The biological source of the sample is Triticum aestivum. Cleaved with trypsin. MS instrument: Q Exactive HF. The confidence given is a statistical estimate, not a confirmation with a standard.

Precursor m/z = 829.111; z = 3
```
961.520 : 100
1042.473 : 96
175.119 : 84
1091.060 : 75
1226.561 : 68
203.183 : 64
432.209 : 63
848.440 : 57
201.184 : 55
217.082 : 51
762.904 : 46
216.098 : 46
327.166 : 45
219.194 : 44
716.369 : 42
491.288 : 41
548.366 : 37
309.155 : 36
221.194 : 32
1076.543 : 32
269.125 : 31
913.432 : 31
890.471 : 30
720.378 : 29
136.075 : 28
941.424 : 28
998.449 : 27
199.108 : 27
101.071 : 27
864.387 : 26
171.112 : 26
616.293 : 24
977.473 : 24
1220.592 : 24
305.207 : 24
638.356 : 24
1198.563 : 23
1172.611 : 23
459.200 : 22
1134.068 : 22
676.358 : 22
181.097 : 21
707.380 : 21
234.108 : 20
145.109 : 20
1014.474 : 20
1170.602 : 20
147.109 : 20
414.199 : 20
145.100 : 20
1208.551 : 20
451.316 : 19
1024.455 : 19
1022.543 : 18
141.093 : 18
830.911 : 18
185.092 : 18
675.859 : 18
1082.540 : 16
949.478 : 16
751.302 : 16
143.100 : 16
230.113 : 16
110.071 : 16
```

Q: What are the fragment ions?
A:
175.12 y1
720.38 y7
848.44 y9
961.52 y10
1076.54 y11
459.20 b3
751.30 b5
864.39 b6
977.47 b7
762.90 b9++
949.48 a7
136.08 Y immonium

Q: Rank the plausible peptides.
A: (+42.01)-MERYELLK(+304.21)DIGAGNFGVAR
P(correct): 99%
Lower-ranked matches: none